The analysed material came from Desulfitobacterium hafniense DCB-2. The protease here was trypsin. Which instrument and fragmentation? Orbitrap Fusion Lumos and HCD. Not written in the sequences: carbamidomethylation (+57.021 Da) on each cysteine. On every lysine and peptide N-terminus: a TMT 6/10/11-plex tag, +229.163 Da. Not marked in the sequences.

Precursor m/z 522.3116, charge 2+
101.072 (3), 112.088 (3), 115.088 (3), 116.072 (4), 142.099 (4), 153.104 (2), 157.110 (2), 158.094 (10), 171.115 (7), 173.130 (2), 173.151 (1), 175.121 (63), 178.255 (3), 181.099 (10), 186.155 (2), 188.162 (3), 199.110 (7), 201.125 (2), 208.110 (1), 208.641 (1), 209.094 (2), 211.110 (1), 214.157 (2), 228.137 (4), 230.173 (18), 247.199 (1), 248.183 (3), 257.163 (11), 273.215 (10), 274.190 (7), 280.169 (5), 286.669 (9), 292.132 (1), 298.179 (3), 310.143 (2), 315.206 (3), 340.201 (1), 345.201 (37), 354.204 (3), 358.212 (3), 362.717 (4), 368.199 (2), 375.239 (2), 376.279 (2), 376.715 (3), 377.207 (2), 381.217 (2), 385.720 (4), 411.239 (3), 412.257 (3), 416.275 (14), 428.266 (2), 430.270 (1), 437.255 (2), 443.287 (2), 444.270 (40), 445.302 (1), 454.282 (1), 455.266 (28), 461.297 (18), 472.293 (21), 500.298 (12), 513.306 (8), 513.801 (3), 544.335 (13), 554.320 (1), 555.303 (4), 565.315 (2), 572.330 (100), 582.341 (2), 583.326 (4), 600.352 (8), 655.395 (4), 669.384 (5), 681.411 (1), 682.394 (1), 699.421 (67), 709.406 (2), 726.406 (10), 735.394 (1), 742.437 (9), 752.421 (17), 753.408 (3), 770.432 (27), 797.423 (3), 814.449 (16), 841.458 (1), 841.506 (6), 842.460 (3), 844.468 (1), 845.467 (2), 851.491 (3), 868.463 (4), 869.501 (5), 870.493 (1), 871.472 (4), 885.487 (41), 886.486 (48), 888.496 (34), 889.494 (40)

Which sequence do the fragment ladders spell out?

For precursor m/z 522.3116 and charge 2+: neutral mass 1042.609 Da.

y ions read from the C-terminal end; the starting point is water plus a proton (19.018):
y1 175.121: +156.103 = R
y2 274.190: +99.069 = V
y3 375.239: +101.049 = T
y4 472.293: +97.054 = P
y5 600.352: +128.059 = Q
y6 699.421: +99.069 = V
Between the last y ion and the whole peptide (MH+): 344.19 = D with the terminal +229.16

With a proton (1.007) as the starting point, the b ladder from the N-terminus reads:
b1 345.201: +344.194 = D with the terminal +229.16
b2 444.270: +99.069 = V
b3 572.330: +128.060 = Q
b4 669.384: +97.054 = P
b5 770.432: +101.048 = T
b6 869.501: +99.069 = V
From the final b ion to the full peptide (MH+, water subtracted): 156.10 = R

The spectrum matches DVQPTVR, whose calculated mass is 1042.597 Da.

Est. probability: 99%
Assignments: b3 572.33, y6 699.42, y1 175.12, b2 444.27, b1 345.20, y4-NH3 455.27, b5 770.43, y4 472.29, intact tag 230.17, b5-H2O 752.42, a2 416.28, a3 544.34, y2-NH3 257.16, y1-NH3 158.09, int(PT-H2O) 181.10, a5 742.44, precursor-H2O²⁺ 513.31, y5 600.35, int(PT-CO) 171.12, y2 274.19, int(PT) 199.11, a6 841.51, b6 869.50, b4 669.38, int(PTV-H2O) 280.17, y4-NH3²⁺ 228.14, b3-NH3 555.30, y5-NH3 583.33, b5-NH3 753.41, immonium R-NH3 112.09, precursor-NH3²⁺ 513.80, y3-NH3 358.21, b6-H2O 851.49, immonium Q 101.07, int(PTV) 298.18, int(TV-CO) 173.13, int(TV) 201.13, y5-H2O 582.34, y1-H2O 157.11, y3 375.24, y6-NH3 682.39, y6-H2O 681.41, y4-H2O 454.28, b3-H2O 554.32